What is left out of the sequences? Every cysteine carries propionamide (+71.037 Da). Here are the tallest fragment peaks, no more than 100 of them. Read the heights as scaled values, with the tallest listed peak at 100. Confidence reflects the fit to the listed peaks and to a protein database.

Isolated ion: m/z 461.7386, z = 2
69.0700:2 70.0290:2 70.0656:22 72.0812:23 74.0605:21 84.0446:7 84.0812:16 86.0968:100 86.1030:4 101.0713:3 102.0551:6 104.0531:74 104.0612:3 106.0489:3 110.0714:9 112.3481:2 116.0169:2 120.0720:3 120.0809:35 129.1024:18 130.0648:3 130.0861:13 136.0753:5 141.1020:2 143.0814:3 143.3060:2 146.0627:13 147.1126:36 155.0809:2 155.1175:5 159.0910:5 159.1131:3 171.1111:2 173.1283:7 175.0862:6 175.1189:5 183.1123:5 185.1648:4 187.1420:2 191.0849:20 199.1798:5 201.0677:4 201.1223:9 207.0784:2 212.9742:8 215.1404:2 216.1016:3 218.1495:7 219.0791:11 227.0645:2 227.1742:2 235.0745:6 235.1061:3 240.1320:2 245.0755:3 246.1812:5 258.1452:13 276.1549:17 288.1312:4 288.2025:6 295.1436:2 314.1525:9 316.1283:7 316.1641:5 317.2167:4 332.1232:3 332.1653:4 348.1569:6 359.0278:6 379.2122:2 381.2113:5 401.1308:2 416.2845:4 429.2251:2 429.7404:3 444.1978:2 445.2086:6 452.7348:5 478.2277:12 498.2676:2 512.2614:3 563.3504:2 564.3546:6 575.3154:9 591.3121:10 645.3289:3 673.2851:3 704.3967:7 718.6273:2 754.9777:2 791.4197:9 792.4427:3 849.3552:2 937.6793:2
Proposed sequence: MSIIW(+15.99)EK
Confidence: 0.90
Other possibilities: none in contention
Modifications: oxidation on W5
Molecular formula: C42H67N9O12S
Monoisotopic mass: 921.4630 Da
Error: -0.4 ppm
Cleavages seen: 5 of 6
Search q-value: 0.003
Protein's organism: Bos taurus
Observed mass: 921.463 Da
Order taken from the database: M1-S2
Peaks accounted for: 86.0968 = L/I immonium; 104.0531 = M immonium; 147.1126 = y1; 191.0849 = a2; 129.1024 = y1-18; 276.1549 = y2; 84.0812 = K-17 immonium; 258.1452 = y2-18; 130.0861 = y1-17; 478.2277 = y3; 219.0791 = b2; 591.3121 = y4; 201.1223 = int(SI); 314.1525 = b3-18; 704.3967 = y5; 173.1283 = int(SI-28); 84.0446 = E-18 immonium; 102.0551 = E immonium; 445.2086 = int(IW(+15.99)E); 199.1798 = int(II-28); 452.7348 = parent-18^2+; 159.0910 = W immonium; 316.1641 = int(IW(+15.99)); 183.1123 = int(SI-18); 201.0677 = b2-18; 332.1653 = b3; 332.1232 = int(W(+15.99)E); 227.1742 = int(II)

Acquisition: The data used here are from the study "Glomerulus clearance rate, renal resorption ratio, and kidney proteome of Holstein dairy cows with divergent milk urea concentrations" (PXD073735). Organism of origin: Bos taurus. Experimental condition: strain: German Holstein; material: kidney cortex and medulla; medium: total mixed ration, 15% crude protein. Digestion: trypsin. Source instrument: Q Exactive HF.